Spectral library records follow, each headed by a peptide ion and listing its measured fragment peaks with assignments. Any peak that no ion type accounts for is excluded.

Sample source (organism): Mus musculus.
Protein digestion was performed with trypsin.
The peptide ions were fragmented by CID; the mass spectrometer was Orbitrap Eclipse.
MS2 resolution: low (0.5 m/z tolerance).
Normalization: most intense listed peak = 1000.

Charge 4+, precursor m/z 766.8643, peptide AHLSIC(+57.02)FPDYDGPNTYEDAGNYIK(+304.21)
1377.56 = 16 "b12 M+1"
1376.59 = 27 "b12"
1251.42 = 1000 "b22^2"
1169.89 = 675 "b21^2"
1112.75 = 69 "b20^2"
1103.80 = 26 "b20-H2O^2"
1084.08 = 44 "b19^2"
1048.80 = 25 "b18^2"
727.64 = 28 "y3"
682.48 = 34 "b6"
660.40 = 31 "b11^2"
564.64 = 469 "y2"
452.44 = 140 "y1 M+1"
451.39 = 740 "y1"
Confidence: very strong, 99%

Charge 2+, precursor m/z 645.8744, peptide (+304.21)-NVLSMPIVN
1059.71 = 251 "b7"
850.32 = 45 "b5 M+1"
849.50 = 1000 "b5"
831.57 = 37 "b5-H2O"
718.44 = 52 "b4"
660.34 = 36 "y6"
636.90 = 55 "parent-H2O^2"
631.56 = 106 "b3"
573.29 = 59 "y5"
443.24 = 19 "y4 M+1"
442.32 = 661 "y4"
425.31 = 58 "y4-NH3"
232.11 = 74 "y2"
Confidence: very strong, 99%